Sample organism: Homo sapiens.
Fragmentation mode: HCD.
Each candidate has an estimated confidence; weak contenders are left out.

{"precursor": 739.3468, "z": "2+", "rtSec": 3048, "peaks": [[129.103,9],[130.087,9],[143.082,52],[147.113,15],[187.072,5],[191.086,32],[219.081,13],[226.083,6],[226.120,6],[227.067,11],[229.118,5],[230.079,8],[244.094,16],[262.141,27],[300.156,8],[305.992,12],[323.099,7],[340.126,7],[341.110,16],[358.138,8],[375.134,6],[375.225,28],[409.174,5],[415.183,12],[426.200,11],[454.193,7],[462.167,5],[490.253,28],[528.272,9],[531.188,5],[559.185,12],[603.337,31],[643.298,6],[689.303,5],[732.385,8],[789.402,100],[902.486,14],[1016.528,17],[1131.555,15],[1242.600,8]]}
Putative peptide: SMQDNIGELDLDK 99%
Modified residues: none; Molecular formula: C60H100N16O25S; Source protein: KIF-binding protein (KIFBP, Q96EK5); Residues: 328-340; Residues whose order the peaks leave open: S1-M2
Fragment assignments: {"y1-H2O": 129.103, "y1-NH3": 130.087, "y1": 147.113, "int. GE": 187.072, "a2": 191.086, "b2": 219.081, "int. LD": 229.118, "int. DN": 230.079, "int. QD": 244.094, "y2": 262.141, "int. IGE": 300.156, "int. QDN": 358.138, "int. MQD": 375.134, "y3": 375.225, "int. GELD": 415.183, "b4": 462.167, "y4": 490.253, "b5-NH3": 559.185, "y5": 603.337, "y6": 732.385, "y7": 789.402, "y8": 902.486, "y9": 1016.528, "y10": 1131.555, "y11-NH3": 1242.600}